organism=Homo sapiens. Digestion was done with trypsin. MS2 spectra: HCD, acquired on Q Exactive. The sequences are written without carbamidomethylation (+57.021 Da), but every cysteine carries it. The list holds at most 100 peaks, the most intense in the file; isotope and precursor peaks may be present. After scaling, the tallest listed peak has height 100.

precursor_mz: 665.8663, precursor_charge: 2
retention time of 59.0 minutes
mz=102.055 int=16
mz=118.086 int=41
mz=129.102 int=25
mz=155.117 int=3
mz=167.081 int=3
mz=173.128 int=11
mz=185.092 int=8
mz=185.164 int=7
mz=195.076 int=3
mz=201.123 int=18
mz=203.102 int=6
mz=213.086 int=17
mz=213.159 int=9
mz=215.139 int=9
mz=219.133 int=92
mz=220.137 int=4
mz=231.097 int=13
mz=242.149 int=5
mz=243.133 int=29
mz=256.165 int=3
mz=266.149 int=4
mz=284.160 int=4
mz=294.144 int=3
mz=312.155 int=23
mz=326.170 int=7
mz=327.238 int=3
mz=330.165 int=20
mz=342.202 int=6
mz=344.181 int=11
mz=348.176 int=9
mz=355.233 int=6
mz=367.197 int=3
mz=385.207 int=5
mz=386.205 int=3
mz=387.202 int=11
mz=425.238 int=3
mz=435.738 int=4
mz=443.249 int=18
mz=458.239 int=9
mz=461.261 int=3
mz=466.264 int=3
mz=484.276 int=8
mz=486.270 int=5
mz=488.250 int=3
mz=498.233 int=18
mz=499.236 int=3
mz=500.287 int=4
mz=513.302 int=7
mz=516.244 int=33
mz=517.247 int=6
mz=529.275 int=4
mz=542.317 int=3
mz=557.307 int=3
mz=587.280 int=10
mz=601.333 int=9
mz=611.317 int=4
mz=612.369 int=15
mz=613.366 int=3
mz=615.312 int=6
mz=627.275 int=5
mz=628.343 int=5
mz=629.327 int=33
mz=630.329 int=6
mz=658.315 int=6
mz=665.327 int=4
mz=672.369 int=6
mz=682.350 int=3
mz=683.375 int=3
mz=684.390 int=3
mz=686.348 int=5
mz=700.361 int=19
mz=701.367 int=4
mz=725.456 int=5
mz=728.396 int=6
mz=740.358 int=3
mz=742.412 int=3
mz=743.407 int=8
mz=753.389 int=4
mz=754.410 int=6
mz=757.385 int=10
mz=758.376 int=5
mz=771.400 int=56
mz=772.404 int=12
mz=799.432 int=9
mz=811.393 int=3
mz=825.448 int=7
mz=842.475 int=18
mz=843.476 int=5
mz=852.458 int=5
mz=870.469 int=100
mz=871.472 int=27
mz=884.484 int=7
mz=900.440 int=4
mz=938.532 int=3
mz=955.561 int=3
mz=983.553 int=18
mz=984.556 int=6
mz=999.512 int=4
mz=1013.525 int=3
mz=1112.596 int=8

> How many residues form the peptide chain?
Residues: 12.

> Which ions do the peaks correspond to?
102.055 imm(E); 118.086 y1; 185.164 int. VI-CO; 201.123 y2-H2O; 203.102 int. ET-CO; 213.086 int. ET-H2O; 213.159 int. VI; 215.139 int. EI-CO; 219.133 y2; 220.137 y2 13C; 231.097 int. ET; 242.149 int. AAV; 243.133 int. EI; 256.165 int. IAA; 326.170 int. IET-H2O; 330.165 y3-H2O; 342.202 int. VIE; 344.181 int. IET; 348.176 y3; 355.233 int. IAAV; 385.207 int. EIAA; 386.205 b7++; 387.202 b3; 435.738 b8++; 443.249 y4-H2O; 461.261 y4; 488.250 a4; 498.233 b4-H2O; 499.236 b4-H2O 13C; 516.244 b4; 517.247 b4 13C; 542.317 y5-H2O; 601.333 a5; 611.317 b5-H2O; 629.327 b5; 630.329 b5 13C; 672.369 a6; 682.350 b6-H2O; 684.390 y7-H2O; 700.361 b6; 701.367 b6 13C; 743.407 a7; 753.389 b7-H2O; 771.400 b7; 772.404 b7 13C; 842.475 a8; 843.476 a8 13C; 852.458 b8-H2O; 870.469 b8; 871.472 b8 13C; 955.561 a9; 983.553 b9; 984.556 b9 13C; 1112.596 b10

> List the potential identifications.
[Gln->pyro-Glu]-QFKEIAAVIETV
Confidence in the match: 0.99